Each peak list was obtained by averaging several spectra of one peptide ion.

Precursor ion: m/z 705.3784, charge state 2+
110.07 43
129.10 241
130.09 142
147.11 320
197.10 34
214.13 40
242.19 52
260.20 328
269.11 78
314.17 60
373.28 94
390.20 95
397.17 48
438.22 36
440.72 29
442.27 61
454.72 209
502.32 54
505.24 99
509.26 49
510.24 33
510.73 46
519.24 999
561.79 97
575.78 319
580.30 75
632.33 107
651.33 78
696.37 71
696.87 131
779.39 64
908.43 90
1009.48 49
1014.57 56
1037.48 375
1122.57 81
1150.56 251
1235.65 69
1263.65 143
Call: GRSHAAAQEEILK - 0.99
Modified residues: none
Molecular formula: C59H100N20O20
Bond coverage: 10 of 12
Order not shown by the fragments: G1-R2, S3-H4
Peaks accounted for:
147.11,y1
260.20,y2
373.28,y3
502.32,y4
214.13,b2
438.22,b4
509.26,b5
580.30,b6
651.33,b7
779.39,b8
390.20,b8^2+
908.43,b9
454.72,b9^2+
1037.48,b10
519.24,b10^2+
1150.56,b11
575.78,b11^2+
1263.65,b12
632.33,b12^2+
129.10,y1-H2O
130.09,y1-NH3
242.19,y2-H2O
197.10,b2-NH3
510.24,b10-H2O^2+
510.73,b10-NH3^2+
1009.48,a10
1122.57,a11
1235.65,a12
696.37,parent-H2O^2+
696.87,parent-NH3^2+
110.07,H immonium

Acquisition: Species: Escherichia coli. Method used for fragmentation: HCD.